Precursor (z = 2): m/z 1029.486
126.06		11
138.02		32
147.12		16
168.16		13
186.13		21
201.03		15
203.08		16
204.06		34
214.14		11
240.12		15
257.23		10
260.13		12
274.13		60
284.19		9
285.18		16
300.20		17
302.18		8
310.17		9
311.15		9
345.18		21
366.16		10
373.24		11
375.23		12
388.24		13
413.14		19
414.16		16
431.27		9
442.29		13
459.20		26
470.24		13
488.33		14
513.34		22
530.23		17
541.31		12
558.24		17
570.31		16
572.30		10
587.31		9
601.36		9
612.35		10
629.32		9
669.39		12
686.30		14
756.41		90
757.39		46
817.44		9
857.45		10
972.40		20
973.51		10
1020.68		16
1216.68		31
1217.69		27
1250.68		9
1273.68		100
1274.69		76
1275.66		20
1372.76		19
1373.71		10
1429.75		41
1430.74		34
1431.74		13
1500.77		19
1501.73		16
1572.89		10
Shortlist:
1. VCAVNAAGVGPFSEPSDFYK [0.99]
Theoretical neutral mass: 2056.9564 Da
Intensity explained: 65%
Cleavages seen: 13 of 19
From protein: Titin (Ttn, A2ASS6)
Residues the ladder does not order: V1-C2, N5-A6, P11-F12, S13-E14, P15-S16, D17-F18
Fragment matches: 147.12 = y1, 203.08 = b2, 274.13 = b3, 310.17 = y2, 345.18 = a4, 373.24 = b4, 459.20 = a5, 470.24 = b5-NH3, 530.23 = a6, 541.31 = b6-NH3, 558.24 = b6, 572.30 = y4, 601.36 = a7, 612.35 = b7-NH3, 629.32 = b7, 669.39 = b8-NH3, 686.30 = b8, 756.41 = y6, 757.39 = y6 isotope, 972.40 = y8, 973.51 = y8 isotope, 1020.68 = parent-H2O 2+, 1216.68 = y10, 1217.69 = y10 isotope, 1273.68 = y11, 1274.69 = y11 isotope, 1372.76 = y12, 1373.71 = y12 isotope, 1429.75 = y13, 1430.74 = y13 isotope, 1500.77 = y14, 1501.73 = y14 isotope

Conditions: The sample comes from Mus musculus. The digest was prepared with trypsin. For these measurements the instrument was Orbitrap Fusion Lumos and fragmentation was done by HCD. The fragment scans are low resolution (about ±0.5 m/z).